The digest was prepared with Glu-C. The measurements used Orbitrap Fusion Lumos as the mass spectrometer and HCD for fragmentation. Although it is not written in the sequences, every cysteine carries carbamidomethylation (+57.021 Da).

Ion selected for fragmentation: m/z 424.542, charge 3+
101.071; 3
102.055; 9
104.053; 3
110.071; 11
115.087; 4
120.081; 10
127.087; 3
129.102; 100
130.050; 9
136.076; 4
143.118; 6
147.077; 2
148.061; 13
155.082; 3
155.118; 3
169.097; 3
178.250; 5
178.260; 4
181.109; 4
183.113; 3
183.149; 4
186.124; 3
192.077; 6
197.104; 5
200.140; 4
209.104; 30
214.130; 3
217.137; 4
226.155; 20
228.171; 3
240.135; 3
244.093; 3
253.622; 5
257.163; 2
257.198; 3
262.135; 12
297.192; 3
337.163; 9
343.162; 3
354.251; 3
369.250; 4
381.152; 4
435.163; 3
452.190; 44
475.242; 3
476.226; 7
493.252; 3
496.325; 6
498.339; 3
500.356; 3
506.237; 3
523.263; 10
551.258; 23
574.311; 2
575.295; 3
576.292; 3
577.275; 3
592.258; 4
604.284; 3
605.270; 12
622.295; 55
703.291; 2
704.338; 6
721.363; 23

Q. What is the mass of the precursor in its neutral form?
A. Using (m/z − 1.00728) × 3, the mass is 1270.604 Da.

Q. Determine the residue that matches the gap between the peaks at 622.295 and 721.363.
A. The gap amounts to 99.068; the matching residue is valine (V) at residue mass 99.068.

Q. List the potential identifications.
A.
- AHQDVVGRFNE | 0.99

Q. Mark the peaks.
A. 101.07 (imm Q) | 102.06 (imm E) | 110.07 (imm H) | 120.08 (imm F) | 130.05 (y1-H2O) | 148.06 (y1) | 181.11 (a2) | 209.10 (b2) | 214.13 (internal GR) | 244.09 (y2-H2O) | 337.16 (b3) | 343.16 (internal QDV) | 381.15 (internal HQD) | 435.16 (b4-NH3) | 452.19 (b4) | 475.24 (internal GRFN) | 523.26 (y9-H2O++) | 551.26 (b5) | 604.28 (y5-H2O) | 605.27 (y5-NH3) | 622.30 (y5) | 704.34 (y6-NH3) | 721.36 (y6)

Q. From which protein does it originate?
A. RNA cytidine acetyltransferase (NAT10, Q9H0A0), residues 175 to 185.

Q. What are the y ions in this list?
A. y1, y5 and y6.

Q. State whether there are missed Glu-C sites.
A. Zero missed sites.

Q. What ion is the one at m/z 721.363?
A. m/z 721.363 is y6: the last 6 residues (VGRFNE), charge 1+.